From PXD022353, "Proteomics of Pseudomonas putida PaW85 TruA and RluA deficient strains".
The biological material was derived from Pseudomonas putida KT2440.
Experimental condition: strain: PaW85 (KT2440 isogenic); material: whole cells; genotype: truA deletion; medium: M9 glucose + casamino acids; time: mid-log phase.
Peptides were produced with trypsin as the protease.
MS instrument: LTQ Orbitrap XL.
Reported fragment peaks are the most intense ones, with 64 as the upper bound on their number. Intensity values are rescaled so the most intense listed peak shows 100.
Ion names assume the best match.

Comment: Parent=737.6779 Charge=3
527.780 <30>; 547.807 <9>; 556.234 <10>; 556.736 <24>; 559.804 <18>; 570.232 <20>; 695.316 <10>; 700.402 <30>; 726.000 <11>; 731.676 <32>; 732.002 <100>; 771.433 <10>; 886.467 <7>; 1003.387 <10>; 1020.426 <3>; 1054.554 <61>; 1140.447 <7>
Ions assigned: 527.780: y12++; 570.232: b10-H2O++; 700.402: y8; 731.676: parent-H2O+++; 732.002: parent-NH3+++; 771.433: y9; 886.467: y10; 1003.387: b9-NH3; 1020.426: b9; 1054.554: y12; 1140.447: b10-NH3
ID: QNTDEHSAHHPADAPGAGATVK
ID confidence: 60%
Runners-up: none in contention